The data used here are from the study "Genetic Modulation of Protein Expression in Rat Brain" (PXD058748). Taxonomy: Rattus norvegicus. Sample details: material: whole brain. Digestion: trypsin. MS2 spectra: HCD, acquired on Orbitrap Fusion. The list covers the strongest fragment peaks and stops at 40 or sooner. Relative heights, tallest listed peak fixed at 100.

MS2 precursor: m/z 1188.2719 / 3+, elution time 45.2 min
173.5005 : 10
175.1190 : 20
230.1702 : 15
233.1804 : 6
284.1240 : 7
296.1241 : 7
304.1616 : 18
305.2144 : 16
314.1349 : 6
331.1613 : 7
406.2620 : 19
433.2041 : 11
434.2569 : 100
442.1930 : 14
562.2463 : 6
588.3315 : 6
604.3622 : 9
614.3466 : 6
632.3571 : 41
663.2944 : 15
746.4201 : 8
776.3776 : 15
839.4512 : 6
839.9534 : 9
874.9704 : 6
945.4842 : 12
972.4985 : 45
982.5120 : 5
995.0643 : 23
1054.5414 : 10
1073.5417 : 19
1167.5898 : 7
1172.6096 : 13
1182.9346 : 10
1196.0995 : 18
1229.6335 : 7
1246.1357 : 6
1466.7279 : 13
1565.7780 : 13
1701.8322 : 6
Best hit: (+304.21)-EPTPSEQVGPEGSGSAAGESK(+304.21)PVLTEEER
Assignment confidence: very strong, 99%
Molecular formula: C138[13C]14H246N36[15N]4O57
Bonds covered: 18 of 28
Residues whose order the peaks leave open: P2-T3, P4-E6, P10-E11, G12-S13, G14-A16, G18-E19, S20-K21, P22-V23
Peak annotations: 175.12 (y1), 304.16 (y2), 433.20 (y3), 562.25 (y4), 663.29 (y5), 776.38 (y6), 972.50 (y8), 746.42 (y10^2), 839.45 (y12^2), 874.97 (y13^2), 982.51 (y16^2), 1054.54 (y18^2), 1167.59 (y20^2), 1196.10 (y21^2), 434.26 (b1), 632.36 (b3), 945.48 (b6), 1073.54 (b7), 1172.61 (b8), 1229.63 (b9), 614.35 (b3-18), 406.26 (a1), 604.36 (a3), 284.12 (int(GPE)), 296.12 (int(PSE-18)), 314.13 (int(PSE)), 442.19 (int(PSEQ)), 305.21 (cleaved tag), 839.95 (y12^2+i)